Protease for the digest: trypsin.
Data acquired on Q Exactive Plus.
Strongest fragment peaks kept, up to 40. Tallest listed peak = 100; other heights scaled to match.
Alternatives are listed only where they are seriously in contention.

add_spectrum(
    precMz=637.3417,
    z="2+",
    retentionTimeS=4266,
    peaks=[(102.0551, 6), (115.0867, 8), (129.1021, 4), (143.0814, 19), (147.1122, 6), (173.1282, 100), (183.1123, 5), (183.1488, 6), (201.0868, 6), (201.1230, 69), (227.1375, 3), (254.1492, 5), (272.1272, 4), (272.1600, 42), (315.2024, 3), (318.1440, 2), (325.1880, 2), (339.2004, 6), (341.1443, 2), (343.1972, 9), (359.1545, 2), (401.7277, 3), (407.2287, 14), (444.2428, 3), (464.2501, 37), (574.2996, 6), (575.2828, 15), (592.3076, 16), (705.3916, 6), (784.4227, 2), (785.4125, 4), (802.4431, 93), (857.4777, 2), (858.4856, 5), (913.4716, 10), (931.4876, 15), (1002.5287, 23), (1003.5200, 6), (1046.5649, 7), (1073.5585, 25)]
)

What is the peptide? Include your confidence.
SLAAEPIQGPYK
ID confidence: almost certain
Could also be: nothing close

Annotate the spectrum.
Imm-E: 102.06
int AA-CO: 115.09
y1-H2O: 129.10
int AA: 143.08
y1: 147.11
a2: 173.13
b2-H2O: 183.11
int AE: 201.09
b2: 201.12
b3-H2O: 254.15
b3: 272.16
a4: 315.20
int GPY: 318.14
b4-H2O: 325.19
int PIQ: 339.20
b4: 343.20
y7++: 401.73
y3: 407.23
y4: 464.25
y5-NH3: 575.28
y5: 592.31
y6: 705.39
y7-NH3: 785.41
y7: 802.44
y8-H2O: 913.47
y8: 931.49
y9: 1002.53
y10: 1073.56

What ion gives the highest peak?
m/z 173.1282 is due to a2, that is, the first 2 residues (SL), charge 1+, minus CO.

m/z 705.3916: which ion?
Peak at m/z 705.3916, assigned y6: the last 6 residues (IQGPYK), charge 1+.